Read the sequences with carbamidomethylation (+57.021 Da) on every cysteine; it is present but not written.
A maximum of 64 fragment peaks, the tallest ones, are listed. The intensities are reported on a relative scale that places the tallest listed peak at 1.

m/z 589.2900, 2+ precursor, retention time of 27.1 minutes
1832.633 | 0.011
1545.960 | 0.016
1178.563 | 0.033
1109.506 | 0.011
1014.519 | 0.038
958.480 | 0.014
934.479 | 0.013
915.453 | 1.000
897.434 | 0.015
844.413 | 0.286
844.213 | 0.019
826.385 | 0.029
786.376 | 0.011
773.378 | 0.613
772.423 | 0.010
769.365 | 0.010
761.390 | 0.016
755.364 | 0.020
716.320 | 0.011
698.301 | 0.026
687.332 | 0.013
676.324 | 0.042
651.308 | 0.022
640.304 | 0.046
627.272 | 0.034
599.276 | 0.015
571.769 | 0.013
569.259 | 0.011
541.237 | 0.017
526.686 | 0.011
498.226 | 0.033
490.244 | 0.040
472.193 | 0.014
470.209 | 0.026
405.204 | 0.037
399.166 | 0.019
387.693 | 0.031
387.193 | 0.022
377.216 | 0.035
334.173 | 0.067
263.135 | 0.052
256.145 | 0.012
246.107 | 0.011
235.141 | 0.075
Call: YVAAPWDVEK
Certainty: 99%
Explained intensity: 83%; Bonds covered: 6 of 9; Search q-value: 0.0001; Organism: Periconia digitata; Residues the ladder does not order: D7-K10
Fragment assignments:
1832.633 | 0.011 <unassigned>
1545.960 | 0.016 <unassigned>
1178.563 | 0.033 <unassigned>
1109.506 | 0.011 <unassigned>
1014.519 | 0.038 <y9>
958.480 | 0.014 <unassigned>
934.479 | 0.013 <unassigned>
915.453 | 1.000 <y8>
897.434 | 0.015 <y8-H2O>
844.413 | 0.286 <y7>
844.213 | 0.019 <unassigned>
826.385 | 0.029 <unassigned>
786.376 | 0.011 <unassigned>
773.378 | 0.613 <y6>
772.423 | 0.010 <unassigned>
769.365 | 0.010 <unassigned>
761.390 | 0.016 <unassigned>
755.364 | 0.020 <y6-H2O>
716.320 | 0.011 <unassigned>
698.301 | 0.026 <unassigned>
687.332 | 0.013 <unassigned>
676.324 | 0.042 <y5>
651.308 | 0.022 <unassigned>
640.304 | 0.046 <unassigned>
627.272 | 0.034 <internal PWDVE>
599.276 | 0.015 <unassigned>
571.769 | 0.013 <unassigned>
569.259 | 0.011 <unassigned>
541.237 | 0.017 <unassigned>
526.686 | 0.011 <unassigned>
498.226 | 0.033 <unassigned>
490.244 | 0.040 <y4>
472.193 | 0.014 <unassigned>
470.209 | 0.026 <unassigned>
405.204 | 0.037 <b4>
399.166 | 0.019 <internal PWD>
387.693 | 0.031 <unassigned>
387.193 | 0.022 <y6^2>
377.216 | 0.035 <a4>
334.173 | 0.067 <b3>
263.135 | 0.052 <b2>
256.145 | 0.012 <unassigned>
246.107 | 0.011 <unassigned>
235.141 | 0.075 <a2>

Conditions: Organism(s): Periconia digitata. Sample conditions: strain: Y3 (CNCM I-4278); material: mycelium. Proteins were proteolysed with trypsin. The peptides were measured on timsTOF Pro.